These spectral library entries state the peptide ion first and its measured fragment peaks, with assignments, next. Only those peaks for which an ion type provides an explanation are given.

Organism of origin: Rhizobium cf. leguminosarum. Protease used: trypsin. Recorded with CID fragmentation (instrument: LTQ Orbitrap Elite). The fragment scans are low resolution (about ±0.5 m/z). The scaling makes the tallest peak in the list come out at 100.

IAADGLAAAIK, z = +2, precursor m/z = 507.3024
"146.94","1.4" <y1>
"156.92","7.7" <a2>
"184.91","25.4" <b2>
"255.99","7.8" <b3>
"260.04","1.7" <y2>
"331.08","5.7" <y3>
"371.01","6.9" <b4>
"372.10","2.4" <b4 M+1>
"402.09","7.2" <y4>
"410.04","2.1" <b5-H2O>
"415.17","2.9" <y9++>
"428.09","3.6" <b5>
"450.60","6.3" <y10++>
"473.18","11.5" <y5>
"474.09","3.4" <y5 M+1>
"498.18","57.3" <parent-H2O++>
"541.10","5.1" <b6>
"542.13","1.8" <b6 M+1>
"586.26","4.5" <y6>
"587.13","1.6" <y6 M+1>
"612.17","2.6" <b7>
"643.33","14.8" <y7>
"644.32","6.2" <y7 M+1>
"683.21","4.7" <b8>
"754.29","3.9" <b9>
"758.29","21.3" <y8>
"759.28","8.9" <y8 M+1>
"829.36","100.0" <y9>
"830.37","36.1" <y9 M+1>
"867.46","4.1" <b10>
"900.43","9.6" <y10>
"901.40","6.5" <y10 M+1>
Estimated confidence: 0.99

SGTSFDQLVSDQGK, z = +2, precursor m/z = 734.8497
"313.98","4.3" <y3-H2O>
"314.92","10.0" <b4-H2O>
"331.98","9.0" <y3>
"332.94","3.2" <b4>
"447.01","15.4" <y4>
"462.00","8.6" <b5-H2O>
"516.08","4.7" <y5-H2O>
"534.03","100.0" <y5>
"534.96","16.7" <y5 M+1>
"577.03","5.2" <b6-H2O>
"595.02","6.6" <b6>
"612.05","4.4" <y11++>
"633.17","40.6" <y6>
"634.18","7.9" <y6 M+1>
"653.61","9.3" <y12-H2O++>
"662.73","7.4" <y12++>
"705.10","6.1" <b7-H2O>
"723.09","3.7" <b7>
"725.68","32.2" <parent-H2O++>
"746.21","21.2" <y7>
"747.18","6.0" <y7 M+1>
"818.21","13.0" <b8-H2O>
"836.25","11.2" <b8>
"837.26","4.3" <b8 M+1>
"857.22","6.5" <y8-NH3>
"874.30","14.4" <y8>
"875.27","4.4" <y8 M+1>
"917.28","28.6" <b9-H2O>
"935.26","23.9" <b9>
"936.21","8.5" <b9 M+1>
"972.34","3.3" <y9-NH3>
"989.30","31.1" <y9>
"990.35","15.7" <y9 M+1>
"1004.28","4.6" <b10-H2O>
"1022.27","3.9" <b10>
"1136.40","17.2" <y10>
"1137.37","16.4" <b11>
"1138.21","4.3" <b11 M+1>
"1223.37","13.0" <y11>
"1224.39","6.4" <y11 M+1>
"1265.38","5.1" <b12>
"1266.46","3.4" <b12 M+1>
"1322.38","3.2" <b13>
Estimated confidence: 0.99

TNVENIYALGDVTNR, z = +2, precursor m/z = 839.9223
"389.99","12.2" <y3>
"471.09","10.2" <y4-H2O>
"489.10","15.6" <y4>
"604.13","24.4" <y5>
"654.11","25.9" <b6-NH3>
"661.17","87.3" <y6>
"662.11","32.7" <y6 M+1>
"671.13","31.3" <b6>
"672.18","12.1" <b6 M+1>
"774.28","29.8" <y7>
"775.26","14.1" <y7 M+1>
"816.31","11.1" <b7-H2O>
"817.22","14.3" <b7-NH3>
"845.32","37.5" <y8>
"846.29","23.9" <y8 M+1>
"905.37","11.8" <b8>
"1001.36","21.0" <b9-NH3>
"1002.28","12.9" <b9-NH3 M+1>
"1008.36","100.0" <y9>
"1009.36","44.3" <y9 M+1>
"1018.37","37.7" <b9>
"1019.38","18.9" <b9 M+1>
"1075.38","10.5" <b10>
"1121.47","13.2" <y10>
"1289.50","10.6" <b12>
"1364.61","23.0" <y12>
"1365.53","10.8" <y12 M+1>
Estimated confidence: 0.99

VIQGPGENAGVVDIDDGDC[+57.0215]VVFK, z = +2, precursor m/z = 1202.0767
"652.19","11.0" <y5>
"681.27","5.9" <b7>
"750.21","4.7" <y6-NH3>
"795.19","6.9" <b8>
"824.28","15.9" <y7>
"825.26","4.5" <y7 M+1>
"849.35","4.6" <b9-NH3>
"866.28","10.7" <b9>
"939.27","18.8" <y8>
"1003.49","38.5" <y19++>
"1005.38","15.7" <b11-NH3>
"1022.43","17.8" <b11>
"1023.24","10.0" <b11 M+1>
"1031.86","100.0" <y20++>
"1054.36","40.5" <y9>
"1055.16","10.2" <y9 M+1>
"1086.87","18.8" <y21-H2O++>
"1096.01","46.7" <y21++>
"1103.43","6.9" <b12-H2O>
"1104.53","12.3" <b12-NH3>
"1121.46","21.7" <b12>
"1152.43","4.8" <y22++>
"1167.39","37.6" <y10>
"1168.38","6.3" <y10 M+1>
"1236.47","9.0" <b13>
"1282.52","83.9" <y11>
"1283.48","20.4" <y11 M+1>
"1331.63","5.4" <b14-H2O>
"1349.56","20.3" <b14>
"1350.67","4.5" <b14 M+1>
"1381.54","83.8" <y12>
"1382.56","21.9" <y12 M+1>
"1464.64","11.8" <b15>
"1480.56","9.0" <y13>
"1537.57","48.7" <y14>
"1538.58","17.2" <y14 M+1>
"1579.64","10.1" <b16>
"1608.63","25.7" <y15>
"1609.66","11.6" <y15 M+1>
"1722.71","24.7" <y16>
"1751.74","4.5" <b18>
"1851.82","6.5" <y17>
Estimated confidence: 0.99